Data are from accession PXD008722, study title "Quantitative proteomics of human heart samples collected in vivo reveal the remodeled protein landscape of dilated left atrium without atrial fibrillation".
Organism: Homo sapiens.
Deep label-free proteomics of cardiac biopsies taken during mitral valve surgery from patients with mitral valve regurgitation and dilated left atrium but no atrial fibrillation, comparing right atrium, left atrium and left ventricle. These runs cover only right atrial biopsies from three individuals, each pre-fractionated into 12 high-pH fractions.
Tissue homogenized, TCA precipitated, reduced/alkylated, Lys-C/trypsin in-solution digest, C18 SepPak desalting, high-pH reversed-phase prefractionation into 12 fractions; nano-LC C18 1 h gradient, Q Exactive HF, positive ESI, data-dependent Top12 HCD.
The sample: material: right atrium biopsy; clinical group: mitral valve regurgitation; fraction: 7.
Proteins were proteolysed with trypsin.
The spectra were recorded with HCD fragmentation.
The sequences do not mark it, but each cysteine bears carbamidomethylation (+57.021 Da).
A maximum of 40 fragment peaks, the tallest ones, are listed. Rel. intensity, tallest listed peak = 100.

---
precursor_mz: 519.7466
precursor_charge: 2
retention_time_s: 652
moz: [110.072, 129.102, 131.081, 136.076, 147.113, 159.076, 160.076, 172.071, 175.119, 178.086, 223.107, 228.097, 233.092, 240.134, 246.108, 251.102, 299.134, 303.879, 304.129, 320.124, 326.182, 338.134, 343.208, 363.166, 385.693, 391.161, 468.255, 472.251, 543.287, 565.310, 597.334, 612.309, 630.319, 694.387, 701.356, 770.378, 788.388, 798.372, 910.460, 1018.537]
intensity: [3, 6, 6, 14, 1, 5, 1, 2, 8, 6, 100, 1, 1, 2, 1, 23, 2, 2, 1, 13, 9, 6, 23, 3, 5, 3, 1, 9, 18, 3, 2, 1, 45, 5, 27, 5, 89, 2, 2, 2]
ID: SYSASAEPAR - almost certain
PTMs: none
Formula: C43H67N13O17
Theoretical neutral mass: 1037.4778 Da
Bond coverage: 7 of 9
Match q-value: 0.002
Protein: Enoyl-[acyl-carrier-protein] reductase, mitochondrial (MECR, Q9BV79)
Residues: 33-42
Species: Homo sapiens
Stretches of unproven order: S1-Y2, P8-A9
Peak identities: {"131.081": "int. SA-CO", "136.076": "immonium Y", "159.076": "int. SA", "175.119": "y1", "223.107": "a2", "228.097": "int. SAS-H2O", "233.092": "b2-H2O", "246.108": "int. SAS", "251.102": "b2", "320.124": "b3-H2O", "326.182": "y3-NH3", "338.134": "b3", "343.208": "y3", "385.693": "y8-H2O^2+", "391.161": "b4-H2O", "472.251": "y4", "543.287": "y5", "612.309": "y6-H2O", "630.319": "y6", "701.356": "y7", "770.378": "y8-H2O", "788.388": "y8"}